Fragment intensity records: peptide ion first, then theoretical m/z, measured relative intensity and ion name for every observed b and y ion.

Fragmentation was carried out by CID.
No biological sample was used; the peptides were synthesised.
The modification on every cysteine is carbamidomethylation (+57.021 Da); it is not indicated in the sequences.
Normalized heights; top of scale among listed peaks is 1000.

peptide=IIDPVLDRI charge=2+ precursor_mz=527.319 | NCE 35
227.175=240 b2
288.203=20 y2
342.202=390 b3
356.721=70 y6^2
403.230=60 y3
414.235=410 y7^2
439.255=20 b4
461.771=360 b8^2
470.777=90 y8^2
516.314=70 y4
538.324=20 b5
615.382=20 y5
651.408=30 b6
712.435=590 y6
766.435=30 b7
827.462=1000 y7
922.536=50 b8
940.546=30 y8

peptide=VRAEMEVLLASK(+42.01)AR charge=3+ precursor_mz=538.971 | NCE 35
175.119=50 y1
228.632=20 b4^2
246.156=390 y2
287.669=30 y5^2
344.211=90 y6^2
358.673=10 b6^2
400.753=60 y7^2
408.208=90 b7^2
416.262=320 y3
450.287=40 y8^2
456.257=20 b4
464.750=440 b8^2
503.294=460 y4
514.809=60 y9^2
521.292=550 b9^2
556.810=740 b10^2
574.331=470 y5
587.297=20 b5
600.326=220 b11^2
685.379=340 b12^2
687.415=180 y6
716.340=1000 b6
720.898=260 b13^2
800.499=20 y7
815.408=120 b7
928.492=130 b8
1041.576=20 b9

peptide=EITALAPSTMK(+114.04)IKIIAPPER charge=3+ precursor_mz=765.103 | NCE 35
243.134=10 b2
398.240=20 y7^2
415.219=30 b4
498.267=260 y4
528.303=60 b5
569.304=90 y5
599.340=120 b6
629.329=20 b11^2
639.898=20 y10^2
682.388=110 y6
685.871=20 b12^2
696.393=20 b7
705.419=30 y11^2
749.919=50 b13^2
755.942=60 y12^2
783.425=10 b8
795.472=60 y7
799.458=20 y13^2
806.461=10 b14^2
847.985=1000 y14^2
863.003=20 b15^2
883.503=620 y15^2
898.521=110 b16^2
940.045=180 y16^2
947.048=20 b17^2
975.564=50 y17^2
995.574=10 b18^2
1026.088=100 y18^2
1060.095=10 b19^2
1082.630=10 y19^2